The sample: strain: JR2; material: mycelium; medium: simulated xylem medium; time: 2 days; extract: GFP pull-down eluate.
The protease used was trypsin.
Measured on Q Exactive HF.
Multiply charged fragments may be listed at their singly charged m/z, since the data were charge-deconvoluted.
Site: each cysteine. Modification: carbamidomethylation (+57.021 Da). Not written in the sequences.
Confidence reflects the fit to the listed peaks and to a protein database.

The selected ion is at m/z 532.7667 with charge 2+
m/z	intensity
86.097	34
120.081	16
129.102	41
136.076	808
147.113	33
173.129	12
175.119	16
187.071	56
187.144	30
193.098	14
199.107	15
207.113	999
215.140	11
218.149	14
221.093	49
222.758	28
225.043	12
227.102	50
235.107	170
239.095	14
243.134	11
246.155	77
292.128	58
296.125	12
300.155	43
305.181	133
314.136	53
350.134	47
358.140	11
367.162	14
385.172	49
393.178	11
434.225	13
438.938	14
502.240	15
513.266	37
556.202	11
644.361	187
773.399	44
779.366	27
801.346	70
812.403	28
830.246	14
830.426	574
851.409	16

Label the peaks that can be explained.
imm(L/I) (86.097), y1-H2O (129.102), imm(Y) (136.076), y1 (147.113), int GE (187.071), int YG-CO (193.098), int PE-CO (199.107), a2 (207.113), int EL-CO (215.140), y2 (218.149), int YG (221.093), int PE (227.102), b2 (235.107), int EL (243.134), b3 (292.128), int PES-H2O (296.125), int GEL (300.155), y3 (305.181), int PES (314.136), int YGE (350.134), int PESA (385.172), y4 (434.225), y5-H2O (513.266), y6 (644.361), y7 (773.399), y8 (830.426)

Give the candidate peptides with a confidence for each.
AYGELPESAK, probability 99%